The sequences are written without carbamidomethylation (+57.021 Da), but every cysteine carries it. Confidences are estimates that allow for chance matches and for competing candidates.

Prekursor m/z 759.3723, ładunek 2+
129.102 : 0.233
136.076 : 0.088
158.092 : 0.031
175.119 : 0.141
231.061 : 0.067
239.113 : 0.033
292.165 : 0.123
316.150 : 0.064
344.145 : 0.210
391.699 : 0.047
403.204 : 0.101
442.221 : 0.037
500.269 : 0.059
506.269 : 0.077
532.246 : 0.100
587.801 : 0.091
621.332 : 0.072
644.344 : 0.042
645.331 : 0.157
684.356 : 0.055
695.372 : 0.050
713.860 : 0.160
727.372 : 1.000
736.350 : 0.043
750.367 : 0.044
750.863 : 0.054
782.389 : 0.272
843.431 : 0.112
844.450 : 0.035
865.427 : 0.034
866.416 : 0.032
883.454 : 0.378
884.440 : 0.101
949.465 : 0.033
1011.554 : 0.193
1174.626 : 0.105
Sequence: DDIYKTHLENNR
Confidence: firm
PTMs: none
Error: +2.0 ppm
Share of listed intensity explained: 42%
Cleavages seen: 9 of 11
From protein: 26S proteasome non-ATPase regulatory subunit 2 (PSMD2, Q13200)
Residues whose order the peaks leave open: none
Ion assignments: 136.076 [immonium Y] | 158.092 [y1-NH3] | 175.119 [y1] | 231.061 [b2] | 239.113 [TH internal] | 292.165 [YK internal] | 316.150 [a3] | 344.145 [b3] | 391.699 [y6 2+] | 403.204 [y3] | 442.221 [y7 2+] | 506.269 [y8 2+] | 532.246 [y4] | 587.801 [y9 2+] | 644.344 [y10 2+] | 645.331 [y5] | 736.350 [b6] | 750.367 [prec-H2O 2+] | 750.863 [prec-NH3 2+] | 782.389 [y6] | 865.427 [y7-H2O] | 866.416 [y7-NH3]

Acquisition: Species of origin: Homo sapiens. The sample: clinical group: histologically normal; time: fetal; material: gut; extract: basic reversed-phase peptide fractionation; method: basic reversed-phase fractionation, LTQ Orbitrap Elite; fraction: 18. These are HCD spectra.